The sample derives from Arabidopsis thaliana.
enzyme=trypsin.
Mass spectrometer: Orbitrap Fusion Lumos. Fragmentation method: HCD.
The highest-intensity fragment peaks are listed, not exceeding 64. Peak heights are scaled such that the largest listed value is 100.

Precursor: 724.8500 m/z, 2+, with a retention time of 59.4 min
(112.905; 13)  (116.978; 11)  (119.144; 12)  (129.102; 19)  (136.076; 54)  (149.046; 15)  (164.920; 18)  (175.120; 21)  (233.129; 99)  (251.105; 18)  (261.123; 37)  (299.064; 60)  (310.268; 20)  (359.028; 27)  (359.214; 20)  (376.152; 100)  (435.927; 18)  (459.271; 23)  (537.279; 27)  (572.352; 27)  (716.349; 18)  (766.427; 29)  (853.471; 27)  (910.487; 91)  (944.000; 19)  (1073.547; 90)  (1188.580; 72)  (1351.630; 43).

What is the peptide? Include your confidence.
PYDYGSGHLNLGR, 99%

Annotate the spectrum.
y1 = 175.120, y4 = 459.271, y5 = 572.352, y7 = 766.427, y8 = 853.471, y9 = 910.487, y10 = 1073.547, y10 2+ = 537.279, y11 = 1188.580, y12 = 1351.630, b2 = 261.123, b3 = 376.152, a2 = 233.129, p-NH3 2+ = 716.349, imm. Y = 136.076